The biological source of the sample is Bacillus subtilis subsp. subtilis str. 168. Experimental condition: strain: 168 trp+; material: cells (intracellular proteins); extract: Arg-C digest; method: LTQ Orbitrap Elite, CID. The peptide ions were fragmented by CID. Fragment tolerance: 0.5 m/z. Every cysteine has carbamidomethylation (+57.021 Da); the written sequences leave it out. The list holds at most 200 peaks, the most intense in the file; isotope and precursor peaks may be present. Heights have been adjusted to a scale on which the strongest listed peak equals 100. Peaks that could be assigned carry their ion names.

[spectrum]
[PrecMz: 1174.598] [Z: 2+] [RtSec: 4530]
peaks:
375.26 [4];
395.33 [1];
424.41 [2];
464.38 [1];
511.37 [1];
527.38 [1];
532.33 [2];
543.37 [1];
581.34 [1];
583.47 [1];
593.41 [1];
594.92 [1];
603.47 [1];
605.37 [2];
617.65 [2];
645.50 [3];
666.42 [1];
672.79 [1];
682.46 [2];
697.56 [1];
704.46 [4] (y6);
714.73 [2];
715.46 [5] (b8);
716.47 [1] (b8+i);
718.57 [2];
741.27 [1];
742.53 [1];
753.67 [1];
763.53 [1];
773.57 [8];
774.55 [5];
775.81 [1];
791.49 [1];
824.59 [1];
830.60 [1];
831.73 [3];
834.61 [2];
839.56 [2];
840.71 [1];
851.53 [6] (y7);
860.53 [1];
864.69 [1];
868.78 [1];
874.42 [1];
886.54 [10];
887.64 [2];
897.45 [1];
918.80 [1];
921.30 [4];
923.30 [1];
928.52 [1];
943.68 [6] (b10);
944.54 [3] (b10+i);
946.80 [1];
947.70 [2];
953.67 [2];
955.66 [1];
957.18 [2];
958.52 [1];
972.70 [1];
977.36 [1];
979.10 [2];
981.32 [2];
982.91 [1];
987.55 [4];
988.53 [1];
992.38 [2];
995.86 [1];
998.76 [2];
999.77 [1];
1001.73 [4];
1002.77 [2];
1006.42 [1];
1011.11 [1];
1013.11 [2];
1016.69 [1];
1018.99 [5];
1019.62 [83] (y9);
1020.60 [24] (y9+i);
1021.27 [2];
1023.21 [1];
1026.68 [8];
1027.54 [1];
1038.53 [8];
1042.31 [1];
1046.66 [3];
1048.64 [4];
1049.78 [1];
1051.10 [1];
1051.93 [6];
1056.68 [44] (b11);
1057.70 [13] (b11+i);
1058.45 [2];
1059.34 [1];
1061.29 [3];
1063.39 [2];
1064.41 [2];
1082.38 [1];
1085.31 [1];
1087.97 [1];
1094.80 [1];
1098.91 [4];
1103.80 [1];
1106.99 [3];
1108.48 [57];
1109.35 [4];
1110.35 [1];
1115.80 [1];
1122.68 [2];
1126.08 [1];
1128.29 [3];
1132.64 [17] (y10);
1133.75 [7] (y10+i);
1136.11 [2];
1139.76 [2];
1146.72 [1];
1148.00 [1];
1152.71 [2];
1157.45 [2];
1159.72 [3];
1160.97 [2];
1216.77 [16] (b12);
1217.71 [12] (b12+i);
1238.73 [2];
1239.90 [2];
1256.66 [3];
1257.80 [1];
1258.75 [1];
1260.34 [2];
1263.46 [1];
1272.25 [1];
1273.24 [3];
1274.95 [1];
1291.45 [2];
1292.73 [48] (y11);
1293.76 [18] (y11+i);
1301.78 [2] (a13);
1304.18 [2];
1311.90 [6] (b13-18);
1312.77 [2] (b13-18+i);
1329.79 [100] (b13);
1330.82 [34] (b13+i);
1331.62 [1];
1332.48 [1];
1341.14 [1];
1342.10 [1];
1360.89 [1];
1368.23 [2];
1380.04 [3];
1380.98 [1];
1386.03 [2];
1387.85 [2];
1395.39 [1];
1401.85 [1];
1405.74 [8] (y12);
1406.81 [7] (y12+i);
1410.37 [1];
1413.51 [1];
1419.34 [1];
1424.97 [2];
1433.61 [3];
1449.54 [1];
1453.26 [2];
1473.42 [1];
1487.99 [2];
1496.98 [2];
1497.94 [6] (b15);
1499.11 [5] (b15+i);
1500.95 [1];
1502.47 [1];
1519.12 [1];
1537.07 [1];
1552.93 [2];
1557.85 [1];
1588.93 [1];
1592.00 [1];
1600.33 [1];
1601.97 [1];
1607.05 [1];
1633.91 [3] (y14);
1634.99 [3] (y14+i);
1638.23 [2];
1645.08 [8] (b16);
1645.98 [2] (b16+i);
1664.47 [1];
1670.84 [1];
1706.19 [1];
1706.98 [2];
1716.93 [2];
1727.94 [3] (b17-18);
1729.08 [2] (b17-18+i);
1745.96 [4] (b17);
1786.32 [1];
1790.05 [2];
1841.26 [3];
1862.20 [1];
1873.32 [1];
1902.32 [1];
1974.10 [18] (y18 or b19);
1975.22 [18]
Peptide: GFVAPSGVDLICIPAFTDIQID
Match confidence: very likely
Modifications: only the fixed ones
Molecular formula: C107H166N24O33S
Calculated mass: 2347.1770 Da
Explained intensity: 58%
Cleavages seen: 8 of 21
Protein match: Stage V sporulation protein S (spoVS, P45693)
Order not fixed by the main ion series: G1-V8, D9-L10, P14-A15, D18-D22